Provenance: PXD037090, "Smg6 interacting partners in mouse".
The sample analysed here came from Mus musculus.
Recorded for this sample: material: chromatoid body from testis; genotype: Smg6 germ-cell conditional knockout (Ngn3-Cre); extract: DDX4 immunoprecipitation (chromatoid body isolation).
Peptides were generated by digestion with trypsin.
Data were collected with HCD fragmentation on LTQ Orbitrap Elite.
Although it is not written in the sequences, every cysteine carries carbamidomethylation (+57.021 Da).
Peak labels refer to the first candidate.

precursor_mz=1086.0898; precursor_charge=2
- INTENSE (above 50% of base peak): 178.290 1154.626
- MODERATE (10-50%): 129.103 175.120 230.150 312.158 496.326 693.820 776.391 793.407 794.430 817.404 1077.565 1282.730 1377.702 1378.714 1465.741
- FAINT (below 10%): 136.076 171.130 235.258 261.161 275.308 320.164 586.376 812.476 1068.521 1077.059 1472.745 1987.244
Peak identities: 1154.63 is y11, 1282.73 is y12, 175.12 is y1, 1077.57 is parent-NH3 2+, 793.41 is b15 2+, 776.39 is b7, 586.38 is y5, 812.48 is y7, 320.16 is b3, 136.08 is Imm-Y
Best candidate: YGVVLDEIKPSSAPELQAVR
Confidence: 0.90
PTMs: none | Formula: C97H159N25O31 | Calculated monoisotopic mass: 2170.1634 Da | Bonds covered: 7 of 19 | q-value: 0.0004 | Source protein: Coatomer subunit epsilon (Cope, O89079) | Location: 66-85 | Protein's organism: Mus musculus | Residues whose order the peaks leave open: Y1-V3, V4-E7, P10-A13, P14-E15, L16-V19